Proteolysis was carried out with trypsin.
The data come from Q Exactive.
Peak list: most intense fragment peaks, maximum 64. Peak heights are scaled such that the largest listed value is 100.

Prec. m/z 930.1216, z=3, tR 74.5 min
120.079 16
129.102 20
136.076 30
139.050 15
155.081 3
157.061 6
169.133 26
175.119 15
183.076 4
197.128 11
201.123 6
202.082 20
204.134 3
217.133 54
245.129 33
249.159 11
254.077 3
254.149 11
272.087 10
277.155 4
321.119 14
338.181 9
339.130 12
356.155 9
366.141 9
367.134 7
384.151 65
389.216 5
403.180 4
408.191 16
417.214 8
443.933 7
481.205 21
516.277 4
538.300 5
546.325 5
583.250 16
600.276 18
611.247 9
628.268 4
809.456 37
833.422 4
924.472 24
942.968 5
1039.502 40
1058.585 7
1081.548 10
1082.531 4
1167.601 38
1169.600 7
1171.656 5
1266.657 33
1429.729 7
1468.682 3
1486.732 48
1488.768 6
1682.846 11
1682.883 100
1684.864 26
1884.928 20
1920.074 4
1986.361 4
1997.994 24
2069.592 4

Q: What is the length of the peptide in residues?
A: Residues: 25.

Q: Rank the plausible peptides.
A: [-17.0265]-QASNPFYLSDPVGYVKDDGTISIYR
Assignment confidence: 0.99
Lower-ranked matches: none found

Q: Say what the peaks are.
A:
- 120.079: imm F
- 136.076: imm Y
- 155.081: a2
- 169.133: int(PV-28)
- 175.119: y1
- 183.076: b2
- 197.128: int(PV)
- 201.123: int(LS)
- 202.082: int(SN)
- 217.133: int(PF-28)
- 245.129: int(PF)
- 249.159: int(YL-28)
- 254.149: int(PVG)
- 277.155: int(YL)
- 338.181: y2
- 356.155: a4
- 366.141: b4-18
- 384.151: b4
- 408.191: int(PFY)
- 417.214: int(PVGY)
- 481.205: b5
- 516.277: int(PVGYV)
- 538.300: y4
- 600.276: a6
- 611.247: b6-17
- 628.268: b6
- 809.456: y7
- 833.422: y15-17^2
- 924.472: y8
- 942.968: y17^2
- 1039.502: y9
- 1167.601: y10
- 1266.657: y11
- 1429.729: y12
- 1486.732: y13
- 1682.883: y15
- 1884.928: y17
- 1997.994: y18

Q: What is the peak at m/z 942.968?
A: Peak m/z 942.968 -> y17^2: the last 17 residues (SDPVGYVKDDGTISIYR), charge 2+.